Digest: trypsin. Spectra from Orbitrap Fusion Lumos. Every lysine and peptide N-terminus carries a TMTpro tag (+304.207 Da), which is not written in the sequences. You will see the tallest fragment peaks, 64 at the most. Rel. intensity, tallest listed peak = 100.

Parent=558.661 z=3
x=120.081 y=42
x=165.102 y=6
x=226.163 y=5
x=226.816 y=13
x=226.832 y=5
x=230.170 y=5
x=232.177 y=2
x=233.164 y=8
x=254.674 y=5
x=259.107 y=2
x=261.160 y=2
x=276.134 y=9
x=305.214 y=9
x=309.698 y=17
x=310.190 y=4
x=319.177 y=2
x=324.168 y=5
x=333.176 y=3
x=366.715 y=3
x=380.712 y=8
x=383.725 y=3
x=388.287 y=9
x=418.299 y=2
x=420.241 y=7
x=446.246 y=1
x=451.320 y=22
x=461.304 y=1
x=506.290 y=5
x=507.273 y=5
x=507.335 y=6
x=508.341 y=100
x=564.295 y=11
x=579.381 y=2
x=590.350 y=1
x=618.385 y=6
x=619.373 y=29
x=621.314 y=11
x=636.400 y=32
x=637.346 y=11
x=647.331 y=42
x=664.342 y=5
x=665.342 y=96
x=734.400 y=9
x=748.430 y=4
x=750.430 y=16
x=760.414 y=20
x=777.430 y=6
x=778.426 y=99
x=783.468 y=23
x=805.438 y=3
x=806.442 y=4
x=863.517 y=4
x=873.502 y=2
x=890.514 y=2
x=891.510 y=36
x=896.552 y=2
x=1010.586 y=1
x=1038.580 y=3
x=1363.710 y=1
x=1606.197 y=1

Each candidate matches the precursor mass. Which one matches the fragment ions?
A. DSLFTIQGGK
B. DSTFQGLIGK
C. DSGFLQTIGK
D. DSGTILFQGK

Which one? D, DSGTILFQGK.

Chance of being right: 0.99
Fragment ions:
m/z 451.32: y1
m/z 226.16: y1++
m/z 508.34: y2
m/z 254.67: y2++
m/z 636.40: y3
m/z 783.47: y4
m/z 896.55: y5
m/z 420.24: b1
m/z 507.27: b2
m/z 564.30: b3
m/z 665.34: b4
m/z 778.43: b5
m/z 891.51: b6
m/z 1038.58: b7
m/z 618.39: y3-H2O
m/z 619.37: y3-NH3
m/z 310.19: y3-NH3++
m/z 383.73: y4-NH3++
m/z 647.33: b4-H2O
m/z 760.41: b5-H2O
m/z 873.50: b6-H2O
m/z 637.35: a4
m/z 750.43: a5
m/z 863.52: a6
m/z 1010.59: a7
m/z 233.16: int. LF-CO
m/z 261.16: int. LF
m/z 276.13: int. FQ
m/z 120.08: imm F
m/z 305.21: cleaved tag